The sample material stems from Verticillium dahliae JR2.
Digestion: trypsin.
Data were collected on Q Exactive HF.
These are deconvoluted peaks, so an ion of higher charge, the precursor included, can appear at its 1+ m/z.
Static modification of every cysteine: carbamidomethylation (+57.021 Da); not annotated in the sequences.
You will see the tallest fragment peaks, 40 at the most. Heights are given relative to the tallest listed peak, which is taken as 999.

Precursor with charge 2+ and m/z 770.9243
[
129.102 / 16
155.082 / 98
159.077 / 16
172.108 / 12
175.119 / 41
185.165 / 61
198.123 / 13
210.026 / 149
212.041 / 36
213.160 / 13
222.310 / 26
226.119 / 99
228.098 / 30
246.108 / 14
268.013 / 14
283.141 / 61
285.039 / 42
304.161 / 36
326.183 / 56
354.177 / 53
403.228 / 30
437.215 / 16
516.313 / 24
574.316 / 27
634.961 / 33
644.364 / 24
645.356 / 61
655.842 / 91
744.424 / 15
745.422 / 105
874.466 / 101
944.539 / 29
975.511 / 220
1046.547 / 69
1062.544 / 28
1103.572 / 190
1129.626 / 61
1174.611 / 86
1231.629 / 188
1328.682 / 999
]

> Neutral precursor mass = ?
1539.834 Da, where the mass equals 2 times (m/z − 1.00728).

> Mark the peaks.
{"internal PG": 155.082, "y1": 175.119, "a2": 185.165, "b2": 213.160, "internal PGA": 226.119, "internal PGAG": 283.141, "y2": 304.161, "internal PGAGA": 354.177, "y3": 403.228, "y4": 516.313, "y13-H2O 2+": 655.842, "y6": 745.422, "y7": 874.466, "y8": 975.511, "y9": 1046.547, "y10": 1103.572, "y11": 1174.611, "y12": 1231.629, "y13": 1328.682}

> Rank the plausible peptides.
LVPGAGATETQLVER
Confidence: 90%
Other candidates: none in contention

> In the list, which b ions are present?
b2.

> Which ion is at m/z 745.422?
That's y6 at m/z 745.422, in other words the last 6 residues (TQLVER), charge 1+.

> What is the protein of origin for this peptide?
T-complex protein 1 subunit theta (BJF96_g9963, A0AA44W8B7), residues 408 to 422 (not unique: other genes encoding it, 1).

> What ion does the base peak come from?
The ion observed at m/z 1328.682 is y13. It represents the last 13 residues (PGAGATETQLVER), charge 1+.